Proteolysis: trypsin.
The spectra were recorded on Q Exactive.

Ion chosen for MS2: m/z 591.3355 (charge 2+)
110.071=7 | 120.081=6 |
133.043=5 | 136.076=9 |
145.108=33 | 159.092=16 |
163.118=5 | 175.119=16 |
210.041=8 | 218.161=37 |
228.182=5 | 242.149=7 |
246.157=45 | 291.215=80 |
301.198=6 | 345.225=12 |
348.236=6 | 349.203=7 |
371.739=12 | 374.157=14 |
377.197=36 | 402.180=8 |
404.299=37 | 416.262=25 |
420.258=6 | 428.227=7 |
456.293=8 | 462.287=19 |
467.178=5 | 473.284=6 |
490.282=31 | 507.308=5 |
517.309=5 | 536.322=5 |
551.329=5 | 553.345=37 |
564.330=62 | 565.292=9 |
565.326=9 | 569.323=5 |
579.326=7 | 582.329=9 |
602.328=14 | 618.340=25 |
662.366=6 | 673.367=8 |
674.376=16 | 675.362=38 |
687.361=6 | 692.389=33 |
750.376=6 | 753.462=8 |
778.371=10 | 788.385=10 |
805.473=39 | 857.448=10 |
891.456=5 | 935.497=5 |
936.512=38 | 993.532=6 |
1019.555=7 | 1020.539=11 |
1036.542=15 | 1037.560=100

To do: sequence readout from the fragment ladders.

Neutral mass 1180.656 Da (precursor m/z 591.3355, 2+).

y ladder, starting at 19.018 for water plus a proton, read from the C-terminus:
y1 291.215: +272.197 = K(+144.10)
y2 404.299: +113.084 = L/I
y3 564.330: +160.031 = C(+57.02)
y4 692.389: +128.059 = Q
y5 805.473: +113.084 = L/I
y6 936.512: +131.039 = M
Final y -> MH+: 245.15 = T with the terminal +144.10

b series, read from the N-terminus, beginning at a proton (1.007):
b1 246.157: +245.150 = T with the terminal +144.10
b2 377.197: +131.040 = M
b3 490.282: +113.085 = L/I
b4 618.340: +128.058 = Q
b5 778.371: +160.031 = C(+57.02)
b6 891.456: +113.085 = L/I
From: last b ion; to: whole peptide (MH+ - H2O); difference: 272.20 = K(+144.10)

Calculated mass 1180.655 Da; matched peptide (itraq4)-TMLQC(cam)LK(itraq4). The masses do not tell L from I, so that choice is not read from the ladders.

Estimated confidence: very high, 99%
Annotated peaks:
ion	m/z
C(cam) immonium	133.043
tag ion	145.108
a1	218.161
int LQ	242.149
b1	246.157
y1	291.215
a2	349.203
b2	377.197
int LQC(cam)	402.180
y2	404.299
a3	462.287
b3	490.282
y3	564.330
p-H2O^2+	582.329
b4	618.340
y4-H2O	674.376
y4-NH3	675.362
y4	692.389
a5	750.376
b5	778.371
y5	805.473
b6	891.456
y6	936.512